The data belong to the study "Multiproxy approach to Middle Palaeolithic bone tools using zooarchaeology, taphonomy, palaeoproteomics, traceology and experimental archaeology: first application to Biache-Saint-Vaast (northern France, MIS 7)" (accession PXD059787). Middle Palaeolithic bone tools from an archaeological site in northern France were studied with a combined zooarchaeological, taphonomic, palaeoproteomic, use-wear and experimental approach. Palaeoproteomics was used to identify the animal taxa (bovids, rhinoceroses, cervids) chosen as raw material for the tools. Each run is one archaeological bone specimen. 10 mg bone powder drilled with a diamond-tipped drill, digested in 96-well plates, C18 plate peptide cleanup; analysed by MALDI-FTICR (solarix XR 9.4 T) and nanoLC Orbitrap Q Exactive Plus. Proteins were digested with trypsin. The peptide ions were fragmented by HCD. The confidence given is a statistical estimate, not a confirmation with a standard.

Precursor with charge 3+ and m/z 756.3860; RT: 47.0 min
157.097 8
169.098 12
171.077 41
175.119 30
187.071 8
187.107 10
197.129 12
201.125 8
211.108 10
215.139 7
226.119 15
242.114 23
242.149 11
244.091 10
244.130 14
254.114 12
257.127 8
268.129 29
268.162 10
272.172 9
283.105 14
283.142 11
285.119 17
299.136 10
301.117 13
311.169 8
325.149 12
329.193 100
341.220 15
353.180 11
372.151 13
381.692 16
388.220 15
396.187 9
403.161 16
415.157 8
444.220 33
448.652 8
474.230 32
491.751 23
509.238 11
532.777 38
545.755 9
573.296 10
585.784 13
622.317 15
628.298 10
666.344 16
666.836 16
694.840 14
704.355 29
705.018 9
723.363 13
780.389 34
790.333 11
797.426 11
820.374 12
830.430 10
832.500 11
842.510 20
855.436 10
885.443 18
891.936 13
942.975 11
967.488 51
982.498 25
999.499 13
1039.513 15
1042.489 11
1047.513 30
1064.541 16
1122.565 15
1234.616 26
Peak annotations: 175.119 [y1 +R], 272.172 [y2 +P], 329.193 [y3 +G], 444.220 [y4 +D], 797.426 [y8], 967.488 [y10 +P[Oxidation]G], 1064.541 [y11 +P], 532.777 [y11^2], 1234.616 [y13 +P[Oxidation]G], 666.344 [y14^2 +P], 694.840 [y15^2 +G], 830.430 [y18^2 +GIT], 942.975 [y21^2 +GPA], 999.499 [y22^2 +P[Oxidation]], 704.355 [y23^3 +P[Oxidation]], 723.363 [y24^3 +G], 157.097 [b2 +VG], 1047.513 [y11-NH3], 242.149 [a3], 226.119 [int(GPA)], 268.129 [int(P[Oxidation]GP)], 283.142 [int(GPAG)], 325.149 [int(GPP[Oxidation]G)], 396.187 [int(P[Oxidation]GPAG)], 509.238 [int(P[Oxidation]P[Oxidation]GPAG)]
Hits:
1. VGP[Oxidation]P[Oxidation]GPAGITGPP[Oxidation]GPP[Oxidation]GPAGKDGPR | 70%